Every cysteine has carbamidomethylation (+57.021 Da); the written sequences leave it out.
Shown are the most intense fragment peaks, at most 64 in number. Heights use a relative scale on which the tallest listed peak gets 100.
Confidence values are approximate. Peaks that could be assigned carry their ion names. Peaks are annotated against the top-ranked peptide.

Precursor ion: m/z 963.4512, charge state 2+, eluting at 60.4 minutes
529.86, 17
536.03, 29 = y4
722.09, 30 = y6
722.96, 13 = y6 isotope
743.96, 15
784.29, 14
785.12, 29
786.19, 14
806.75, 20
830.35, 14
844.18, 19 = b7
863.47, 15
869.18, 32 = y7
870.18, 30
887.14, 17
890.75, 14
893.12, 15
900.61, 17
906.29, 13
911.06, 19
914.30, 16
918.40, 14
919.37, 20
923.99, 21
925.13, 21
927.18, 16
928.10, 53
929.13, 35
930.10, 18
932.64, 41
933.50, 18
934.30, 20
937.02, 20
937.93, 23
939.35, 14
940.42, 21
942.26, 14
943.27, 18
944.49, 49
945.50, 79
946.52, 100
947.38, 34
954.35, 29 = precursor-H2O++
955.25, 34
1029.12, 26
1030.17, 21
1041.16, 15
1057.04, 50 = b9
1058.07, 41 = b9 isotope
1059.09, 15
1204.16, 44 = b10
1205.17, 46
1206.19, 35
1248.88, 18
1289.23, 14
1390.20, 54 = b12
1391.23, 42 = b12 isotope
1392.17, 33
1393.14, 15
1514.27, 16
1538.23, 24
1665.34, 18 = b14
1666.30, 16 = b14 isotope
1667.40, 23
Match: (pyro)-QGRPVCYNVFGEFQNK
Certainty: 90%
Calculated monoisotopic mass: 1924.8890 Da; Mass error: -0.6 ppm; Bond coverage: 5 of 15; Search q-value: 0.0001; Precursor neutral mass: 1924.888 Da; Order not fixed by the main ion series: Q1-Y7, N8-V9, G11-E12, F13-Q14, N15-K16

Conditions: Proteins were cut into peptides with trypsin. Precursor fragmentation: CID. The fragment scans are low resolution (about ±0.5 m/z).